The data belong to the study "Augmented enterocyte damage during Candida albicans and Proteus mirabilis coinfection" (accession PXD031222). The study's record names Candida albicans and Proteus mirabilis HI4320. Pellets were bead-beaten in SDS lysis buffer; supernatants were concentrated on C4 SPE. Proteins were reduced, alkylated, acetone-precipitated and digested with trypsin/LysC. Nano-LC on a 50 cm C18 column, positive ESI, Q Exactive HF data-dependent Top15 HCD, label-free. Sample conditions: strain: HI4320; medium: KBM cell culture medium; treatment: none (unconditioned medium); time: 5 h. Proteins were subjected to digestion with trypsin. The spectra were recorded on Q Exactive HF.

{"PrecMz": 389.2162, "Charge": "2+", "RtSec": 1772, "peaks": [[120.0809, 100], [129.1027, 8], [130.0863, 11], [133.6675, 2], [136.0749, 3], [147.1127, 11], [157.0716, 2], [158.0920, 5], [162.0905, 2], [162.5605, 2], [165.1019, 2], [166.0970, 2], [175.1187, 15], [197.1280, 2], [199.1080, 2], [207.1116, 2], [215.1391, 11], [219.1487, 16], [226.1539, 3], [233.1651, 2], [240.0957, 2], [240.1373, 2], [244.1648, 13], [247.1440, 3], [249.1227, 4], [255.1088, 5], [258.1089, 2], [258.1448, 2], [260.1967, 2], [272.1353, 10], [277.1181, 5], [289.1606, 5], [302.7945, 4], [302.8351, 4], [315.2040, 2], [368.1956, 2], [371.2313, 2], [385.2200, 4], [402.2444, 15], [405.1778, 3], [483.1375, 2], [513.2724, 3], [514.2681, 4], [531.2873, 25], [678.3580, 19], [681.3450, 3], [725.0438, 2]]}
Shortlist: {"VFTSAPR": "65%"}
Labelled peaks: 120.08: imm. F, 158.09: y1-NH3, 175.12: y1, 207.11: y4-NH3++, 219.15: a2, 247.14: b2, 249.12: int(FT), 513.27: y5-H2O, 514.27: y5-NH3, 531.29: y5, 678.36: y6